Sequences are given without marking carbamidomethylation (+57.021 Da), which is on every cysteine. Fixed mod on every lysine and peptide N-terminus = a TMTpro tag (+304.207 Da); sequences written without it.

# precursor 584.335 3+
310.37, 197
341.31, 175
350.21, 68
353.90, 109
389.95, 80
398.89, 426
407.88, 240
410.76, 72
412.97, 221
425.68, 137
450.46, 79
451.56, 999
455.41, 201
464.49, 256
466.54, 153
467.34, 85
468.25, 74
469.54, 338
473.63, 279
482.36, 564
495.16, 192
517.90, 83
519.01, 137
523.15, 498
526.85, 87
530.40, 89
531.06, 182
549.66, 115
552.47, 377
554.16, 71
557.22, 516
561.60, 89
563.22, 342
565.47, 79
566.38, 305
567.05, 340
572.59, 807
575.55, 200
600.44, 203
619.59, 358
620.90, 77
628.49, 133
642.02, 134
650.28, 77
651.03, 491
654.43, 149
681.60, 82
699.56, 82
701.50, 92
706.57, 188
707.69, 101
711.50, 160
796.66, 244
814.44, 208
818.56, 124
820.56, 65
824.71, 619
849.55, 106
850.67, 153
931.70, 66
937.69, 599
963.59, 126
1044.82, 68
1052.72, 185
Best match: YSVGLLDM(+15.99)TK
Confidence: 99%
Mods: oxidation on M8
Molecular formula: C66[13C]14H133N13[15N]4O23S
Cleavages seen: 7 of 9
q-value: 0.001
Precursor neutral mass: 1749.983 Da
Fragment matches:
y1 451.56
y2 552.47
y3 699.56
y3^2+ 350.21
y4 814.44
y4^2+ 407.88
y5^2+ 464.49
y7^2+ 549.66
b3 654.43
b4 711.50
b5 824.71
b5^2+ 412.97
b6 937.69
b6^2+ 469.54
b7 1052.72
b7^2+ 526.85
b8^2+ 600.44
b9^2+ 651.03
b7-H2O^2+ 517.90

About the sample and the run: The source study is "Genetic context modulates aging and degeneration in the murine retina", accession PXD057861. Biological source: Mus musculus. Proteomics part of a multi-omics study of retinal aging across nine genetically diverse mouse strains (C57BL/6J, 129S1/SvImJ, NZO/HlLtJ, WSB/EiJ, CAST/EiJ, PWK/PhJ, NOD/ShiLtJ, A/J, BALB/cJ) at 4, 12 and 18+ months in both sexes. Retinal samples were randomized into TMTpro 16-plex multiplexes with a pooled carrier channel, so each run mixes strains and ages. The sample: material: retina; mixed conditions: nine mouse strains at 4, 12 and 18 months, both sexes, plus pooled carrier channel. Proteins were cut into peptides with trypsin. Instrument: Orbitrap Eclipse (fragmentation by CID). MS2 resolution: low (0.5 m/z tolerance).